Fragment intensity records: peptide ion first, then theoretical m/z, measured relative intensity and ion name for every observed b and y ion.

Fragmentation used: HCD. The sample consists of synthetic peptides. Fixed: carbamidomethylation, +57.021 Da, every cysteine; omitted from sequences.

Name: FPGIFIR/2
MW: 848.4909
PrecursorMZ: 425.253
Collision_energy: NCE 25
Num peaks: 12
175.119 18 y1+
245.128 58 b2+
288.203 9 y2+
302.150 22 b3+
351.719 999 y6++
415.234 16 b4+
435.271 98 y3+
548.355 45 y4+
562.302 2 b5+
605.377 401 y5+
675.386 1 b6+
702.430 183 y6+

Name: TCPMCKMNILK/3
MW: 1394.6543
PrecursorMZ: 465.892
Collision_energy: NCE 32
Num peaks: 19
147.113 479 y1+
187.144 5 y3++
244.166 5 y4++
260.197 312 y2+
262.086 566 b2+
359.138 5 b3+
373.281 48 y3+
373.733 14 y6++
453.749 185 y7++
487.324 96 y4+
490.179 13 b4+
519.269 249 y8++
567.795 999 y9++
618.364 208 y5+
647.811 83 y10++
746.459 172 y6+
906.490 404 y7+
1023.388 12 b8+
1037.530 195 y8+

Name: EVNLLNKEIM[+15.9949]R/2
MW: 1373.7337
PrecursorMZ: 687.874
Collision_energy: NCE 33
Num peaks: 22
175.119 207 y1+
229.118 257 b2+
322.154 64 y2+
343.161 999 b3+
346.692 7 y5++
403.713 45 y6++
435.238 160 y3+
456.245 322 b4+
460.255 108 y7++
516.797 150 y8++
564.281 269 y4+
569.329 58 b5+
573.819 417 y9++
623.353 126 y10++
692.376 235 y5+
806.419 680 y6+
811.467 10 b7+
919.503 584 y7+
940.510 56 b8+
1032.587 149 y8+
1053.594 26 b9+
1146.630 188 y9+

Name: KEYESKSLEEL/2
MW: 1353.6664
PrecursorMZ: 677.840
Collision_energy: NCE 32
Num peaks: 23
132.102 445 y1+
258.145 293 b2+
261.145 187 y2+
390.187 63 y3+
421.208 305 b3+
426.709 58 b7++
483.251 111 b8++
503.271 41 y4+
547.772 294 b9++
550.251 350 b4+
590.303 75 y5+
612.293 952 b10++
637.283 393 b5+
718.398 201 y6+
765.378 411 b6+
805.430 565 y7+
852.410 162 b7+
934.473 299 y8+
965.494 358 b8+
1094.536 656 b9+
1097.536 999 y9+
1223.579 115 b10+
1226.579 508 y10+

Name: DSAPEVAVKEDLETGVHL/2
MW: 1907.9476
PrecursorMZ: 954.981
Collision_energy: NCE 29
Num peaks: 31
203.066 69 b2+
269.161 939 y2+
274.103 24 b3+
368.229 57 y3+
371.156 45 b4+
425.251 97 y4+
500.199 134 b5+
526.298 199 y5+
570.798 21 y10++
571.272 39 b11++
599.267 160 b6+
655.341 90 y6+
655.851 40 y12++
670.304 182 b7+
705.385 107 y13++
768.425 114 y7+
769.373 84 b8+
771.370 21 b15++
818.433 999 y15++
853.952 138 y16++
883.452 88 y8+
889.434 243 b17++
897.468 191 b9+
1012.495 218 y9+
1026.510 41 b10+
1140.589 379 y10+
1239.658 188 y11+
1254.621 29 b12+
1310.695 252 y12+
1383.664 27 b13+
1409.763 47 y13+

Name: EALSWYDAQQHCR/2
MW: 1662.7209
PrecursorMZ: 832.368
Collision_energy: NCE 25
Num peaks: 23
175.119 44 y1+
201.087 242 b2+
314.171 162 b3+
335.150 318 y2+
401.203 154 b4+
472.209 239 y3+
539.230 106 y8++
587.282 114 b5+
600.267 237 y4+
632.270 315 y9++
675.786 886 y10++
728.326 186 y5+
732.328 816 y11++
750.346 52 b6+
767.846 167 y12++
799.363 461 y6+
865.373 63 b7+
914.390 693 y7+
1077.453 999 y8+
1192.527 48 b10+
1263.532 470 y9+
1329.586 66 b11+
1350.564 426 y10+

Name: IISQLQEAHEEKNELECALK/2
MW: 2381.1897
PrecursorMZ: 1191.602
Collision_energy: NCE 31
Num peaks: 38
147.113 123 y1+
227.175 730 b2+
260.197 210 y2+
314.207 88 b3+
331.234 405 y3+
442.266 574 b4+
491.265 966 y4+
555.350 495 b5+
620.307 488 y5+
683.409 175 b6+
733.391 393 y6+
785.880 99 y13++
812.451 196 b7+
862.434 193 y7+
883.488 176 b8+
914.431 112 y15++
946.473 133 b16++
970.973 348 y16++
976.477 398 y8+
1020.547 421 b9+
1026.489 304 b17++
1035.002 166 y17++
1062.007 353 b18++
1078.518 999 y18++
1104.572 397 y9+
1118.549 94 b19++
1135.060 255 y19++
1149.590 383 b10+
1233.614 519 y10+
1278.632 317 b11+
1362.657 459 y11+
1406.727 190 b12+
1499.716 718 y12+
1570.753 586 y13+
1649.813 129 b14+
1699.796 369 y14+
1762.897 151 b15+
1827.854 247 y15+

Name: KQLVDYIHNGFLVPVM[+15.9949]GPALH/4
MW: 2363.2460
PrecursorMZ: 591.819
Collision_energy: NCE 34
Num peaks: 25
156.077 999 y1+
257.161 18 b2+
269.161 139 y2+
321.157 47 y6++
340.198 24 y3+
370.245 31 b3+
419.218 339 y8++
437.251 72 y4+
439.231 27 b11+++
469.313 22 b4+
494.272 222 y5+
499.277 50 b8++
556.298 75 b9++
584.809 188 b10++
624.334 41 b16+++
641.308 365 y6+
643.341 25 b17+++
658.343 523 b11++
684.361 35 y13++
714.885 504 b12++
740.376 98 y7+
752.890 88 y14++
764.420 265 b13++
837.429 142 y8+
997.547 48 b8+

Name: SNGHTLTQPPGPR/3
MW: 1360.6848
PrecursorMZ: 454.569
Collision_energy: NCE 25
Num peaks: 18
175.119 8 y1+
202.082 29 b2+
213.627 33 y4++
262.153 566 y5++
329.193 39 y3+
356.175 48 b7++
396.163 8 b4+
420.204 72 b8++
426.246 484 y4+
468.730 8 b9++
497.210 32 b5+
523.299 999 y5+
594.294 8 b12++
610.294 106 b6+
651.357 35 y6+
711.342 109 b7+
752.405 8 y7+
839.401 172 b8+